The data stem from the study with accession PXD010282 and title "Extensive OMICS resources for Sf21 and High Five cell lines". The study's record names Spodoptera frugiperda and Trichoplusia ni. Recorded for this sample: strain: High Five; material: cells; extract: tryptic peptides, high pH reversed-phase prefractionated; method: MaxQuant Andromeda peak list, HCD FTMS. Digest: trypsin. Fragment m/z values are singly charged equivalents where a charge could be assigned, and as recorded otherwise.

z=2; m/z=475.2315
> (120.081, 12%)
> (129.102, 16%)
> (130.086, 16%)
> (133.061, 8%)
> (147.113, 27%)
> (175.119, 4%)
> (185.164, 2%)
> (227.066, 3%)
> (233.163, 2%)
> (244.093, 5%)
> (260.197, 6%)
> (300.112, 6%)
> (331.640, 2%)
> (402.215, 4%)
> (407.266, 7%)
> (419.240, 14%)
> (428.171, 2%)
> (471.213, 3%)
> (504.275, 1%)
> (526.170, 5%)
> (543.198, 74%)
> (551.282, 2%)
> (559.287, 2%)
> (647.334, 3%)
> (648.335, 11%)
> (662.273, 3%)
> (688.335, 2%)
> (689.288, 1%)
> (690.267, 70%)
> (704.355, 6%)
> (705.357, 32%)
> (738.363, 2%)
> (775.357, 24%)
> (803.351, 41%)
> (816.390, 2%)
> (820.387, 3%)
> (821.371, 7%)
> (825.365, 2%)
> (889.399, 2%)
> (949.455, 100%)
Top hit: C[Pyro-carbamidomethyl]RQDFLK (75%)
Measured neutral mass: 948.448 Da
Annotation: 120.081 -> imm(F) | 129.102 -> y1-H2O | 130.086 -> y1-NH3 | 147.113 -> y1 | 244.093 -> int(QD) | 260.197 -> y2 | 300.112 -> b2 | 407.266 -> y3 | 428.171 -> b3 | 526.170 -> b4-NH3 | 543.198 -> b4 | 662.273 -> a5 | 690.267 -> b5 | 775.357 -> a6 | 803.351 -> b6 | 949.455 -> parent